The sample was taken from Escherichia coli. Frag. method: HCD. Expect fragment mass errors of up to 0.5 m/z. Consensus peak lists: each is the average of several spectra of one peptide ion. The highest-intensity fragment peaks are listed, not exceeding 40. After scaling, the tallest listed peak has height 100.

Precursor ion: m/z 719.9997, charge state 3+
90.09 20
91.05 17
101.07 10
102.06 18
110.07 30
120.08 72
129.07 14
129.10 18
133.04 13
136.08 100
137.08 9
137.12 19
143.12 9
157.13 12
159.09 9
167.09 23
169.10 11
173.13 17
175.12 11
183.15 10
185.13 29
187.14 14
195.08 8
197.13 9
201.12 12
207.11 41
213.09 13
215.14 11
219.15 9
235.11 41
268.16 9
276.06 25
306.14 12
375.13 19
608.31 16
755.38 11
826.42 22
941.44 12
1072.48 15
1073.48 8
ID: YAALCDVFVM[+57.0215]DAFGTAH[+57.0215]R[+57.0215]
Certainty: 30%
Not ruled out: YAALCD[+57.0215]VFVM[+57.0215]DAFGTAHR[+57.0215] 15%; YAALCDVFVM[+57.0215]D[+57.0215]AFGTAHR[+57.0215] 10%
What each peak is, taking the likeliest candidate: F immonium 120.08, Y immonium 136.08, a2 207.11, y1-NH3 215.14, b2 235.11, b3 306.14